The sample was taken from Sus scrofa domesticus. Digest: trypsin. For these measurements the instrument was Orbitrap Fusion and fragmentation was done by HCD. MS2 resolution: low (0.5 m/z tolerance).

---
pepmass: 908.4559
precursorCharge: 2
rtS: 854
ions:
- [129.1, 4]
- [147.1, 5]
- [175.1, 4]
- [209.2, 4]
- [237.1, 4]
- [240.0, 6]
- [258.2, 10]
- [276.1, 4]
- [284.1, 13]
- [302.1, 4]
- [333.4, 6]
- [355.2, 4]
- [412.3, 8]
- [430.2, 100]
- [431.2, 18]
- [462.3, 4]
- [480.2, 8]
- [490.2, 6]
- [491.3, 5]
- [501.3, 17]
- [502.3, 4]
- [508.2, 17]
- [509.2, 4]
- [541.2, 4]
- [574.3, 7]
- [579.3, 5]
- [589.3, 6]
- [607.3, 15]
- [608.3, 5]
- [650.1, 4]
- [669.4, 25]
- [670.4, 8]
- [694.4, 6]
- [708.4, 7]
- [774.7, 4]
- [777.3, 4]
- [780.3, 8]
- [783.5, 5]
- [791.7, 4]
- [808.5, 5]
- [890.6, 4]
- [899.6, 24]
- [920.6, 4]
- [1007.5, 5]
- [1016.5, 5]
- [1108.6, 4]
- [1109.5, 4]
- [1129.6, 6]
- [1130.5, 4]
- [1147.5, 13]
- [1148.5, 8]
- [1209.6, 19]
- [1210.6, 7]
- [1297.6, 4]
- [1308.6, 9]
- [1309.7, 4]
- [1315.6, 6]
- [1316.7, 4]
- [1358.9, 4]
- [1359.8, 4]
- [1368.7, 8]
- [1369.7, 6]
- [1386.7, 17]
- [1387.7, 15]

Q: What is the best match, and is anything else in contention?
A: EAGLHVTTSHNPAAPGEK (0.99)

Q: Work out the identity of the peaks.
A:
147.1,y1
276.1,y2
430.2,y4
501.3,y5
669.4,y7
783.5,y8
920.6,y9
1007.5,y10
1108.6,y11
1209.6,y12
1308.6,y13
808.5,y16++
508.2,b5
607.3,b6
708.4,b7
1147.5,b11
1315.6,b13
1386.7,b14
129.1,y1-H2O
412.3,y4-H2O
240.0,b3-H2O
490.2,b5-H2O
589.3,b6-H2O
1129.6,b11-H2O
1297.6,b13-H2O
1368.7,b14-H2O
480.2,a5
579.3,a6
258.2,b3 or y2-H2O
899.6,prec-H2O++
431.2,y4 isotope
502.3,y5 isotope
509.2,b5 isotope
608.3,b6 isotope
670.4,y7 isotope
1148.5,b11 isotope
1210.6,y12 isotope
1309.7,y13 isotope
1316.7,b13 isotope
1387.7,b14 isotope

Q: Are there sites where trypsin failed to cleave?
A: No missed sites.

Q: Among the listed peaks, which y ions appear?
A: y1, y2, y4, y5, y7, y8, y9, y10, y11, y12, y13 and y16.

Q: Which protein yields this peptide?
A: D-3-phosphoglycerate dehydrogenase (A0A480QBN0), residues 399 to 416; number of other genes with the same peptide: 2.